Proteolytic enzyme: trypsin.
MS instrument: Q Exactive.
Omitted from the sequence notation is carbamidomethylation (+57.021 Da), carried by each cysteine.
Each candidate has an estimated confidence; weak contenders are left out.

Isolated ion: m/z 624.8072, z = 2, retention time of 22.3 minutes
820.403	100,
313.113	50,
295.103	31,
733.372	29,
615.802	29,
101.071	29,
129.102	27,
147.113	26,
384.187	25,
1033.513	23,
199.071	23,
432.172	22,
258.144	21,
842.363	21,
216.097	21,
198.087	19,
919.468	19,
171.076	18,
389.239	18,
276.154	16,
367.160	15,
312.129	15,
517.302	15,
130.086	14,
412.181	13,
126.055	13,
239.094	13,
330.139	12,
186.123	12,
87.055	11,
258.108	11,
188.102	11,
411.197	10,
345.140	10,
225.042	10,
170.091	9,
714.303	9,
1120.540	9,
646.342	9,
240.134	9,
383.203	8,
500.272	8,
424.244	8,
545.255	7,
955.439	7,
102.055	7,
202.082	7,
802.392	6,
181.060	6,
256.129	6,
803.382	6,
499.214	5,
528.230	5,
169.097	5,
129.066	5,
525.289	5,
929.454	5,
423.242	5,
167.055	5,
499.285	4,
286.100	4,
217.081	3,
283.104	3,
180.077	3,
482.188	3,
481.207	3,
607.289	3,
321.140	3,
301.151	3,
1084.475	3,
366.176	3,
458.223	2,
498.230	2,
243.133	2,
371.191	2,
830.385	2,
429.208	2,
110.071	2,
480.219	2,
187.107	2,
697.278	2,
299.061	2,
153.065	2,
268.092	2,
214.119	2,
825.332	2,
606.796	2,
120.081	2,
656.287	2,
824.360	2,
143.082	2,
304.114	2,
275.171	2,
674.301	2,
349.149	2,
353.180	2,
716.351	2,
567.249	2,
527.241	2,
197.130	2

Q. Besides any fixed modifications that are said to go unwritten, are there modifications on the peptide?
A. The answer is no.

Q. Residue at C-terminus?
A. Lysine (K).

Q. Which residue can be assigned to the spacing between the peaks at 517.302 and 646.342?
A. Difference 129.040, in line with glutamate (E) (residue mass 129.043).

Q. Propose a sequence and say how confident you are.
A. QSNVSSEQIEK
Confidence in the match: secure
Alternative assignments: none found

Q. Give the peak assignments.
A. 147.113 y1 | 276.154 y2 | 389.239 y3 | 517.302 y4 | 646.342 y5 | 733.372 y6 | 820.403 y7 | 919.468 y8 | 1033.513 y9 | 1120.540 y10 | 216.097 b2 | 330.139 b3 | 429.208 b4 | 129.102 y1-H2O | 130.086 y1-NH3 | 258.144 y2-H2O | 499.285 y4-H2O | 500.272 y4-NH3 | 716.351 y6-NH3 | 802.392 y7-H2O | 803.382 y7-NH3 | 198.087 b2-H2O | 199.071 b2-NH3 | 312.129 b3-H2O | 313.113 b3-NH3 | 411.197 b4-H2O | 412.181 b4-NH3 | 498.230 b5-H2O | 499.214 b5-NH3 | 714.303 b7-H2O | 842.363 b8-H2O | 955.439 b9-H2O | 101.071 a1 | 188.102 a2 | 615.802 p-H2O++ | 169.097 int VS-H2O | 186.123 int NV-CO | 187.107 int VS | 202.082 int SN | 214.119 int NV | 217.081 int SE | 243.133 int IE | 258.108 int EQ | 286.100 int SSE-H2O | 301.151 int SNV | 304.114 int SSE | 345.140 int SEQ | 353.180 int EQI-H2O | 371.191 int EQI | 432.172 int SSEQ | 458.223 int SEQI | 87.055 Imm-N | 102.055 Imm-E

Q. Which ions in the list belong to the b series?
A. b2, b3 and b4.

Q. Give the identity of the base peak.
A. The m/z 820.403 peak is y7, meaning the last 7 residues (SSEQIEK), charge 1+.